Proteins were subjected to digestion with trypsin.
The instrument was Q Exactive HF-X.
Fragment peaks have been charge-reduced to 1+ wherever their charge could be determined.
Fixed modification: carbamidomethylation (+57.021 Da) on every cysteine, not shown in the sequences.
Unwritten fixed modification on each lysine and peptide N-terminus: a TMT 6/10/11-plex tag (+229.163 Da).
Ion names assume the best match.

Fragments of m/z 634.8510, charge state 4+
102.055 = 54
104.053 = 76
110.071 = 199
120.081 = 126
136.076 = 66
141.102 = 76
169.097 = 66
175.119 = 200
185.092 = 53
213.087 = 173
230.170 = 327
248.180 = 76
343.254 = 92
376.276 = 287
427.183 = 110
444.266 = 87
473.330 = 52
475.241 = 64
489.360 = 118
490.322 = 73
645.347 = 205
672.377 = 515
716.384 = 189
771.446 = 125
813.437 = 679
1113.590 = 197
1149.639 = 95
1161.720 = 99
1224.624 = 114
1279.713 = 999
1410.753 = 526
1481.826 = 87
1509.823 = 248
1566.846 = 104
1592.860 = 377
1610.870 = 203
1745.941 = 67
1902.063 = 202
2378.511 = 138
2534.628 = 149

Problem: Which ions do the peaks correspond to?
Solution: {"immonium E": 102.055, "immonium M": 104.053, "immonium H": 110.071, "immonium F": 120.081, "immonium Y": 136.076, "internal PA-CO": 141.102, "internal PA": 169.097, "y1": 175.119, "cleaved tag": 230.170, "b1": 343.254, "y3": 475.241, "b2": 490.322, "y5": 645.347, "y6": 716.384, "y7": 813.437, "b7": 1279.713, "b8": 1410.753, "a9": 1481.826, "b9": 1509.823, "b10-H2O": 1592.860, "b10": 1610.870}

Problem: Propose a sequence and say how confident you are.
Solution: IFMEKGDMVTLPAGIYHR
ID confidence: 0.99

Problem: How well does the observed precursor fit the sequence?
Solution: The calculated m/z comes out at 634.8510, for an error of +0.1 ppm.

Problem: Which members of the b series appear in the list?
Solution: b1, b2, b7, b8, b9 and b10.

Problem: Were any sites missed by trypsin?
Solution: 1, located after K5.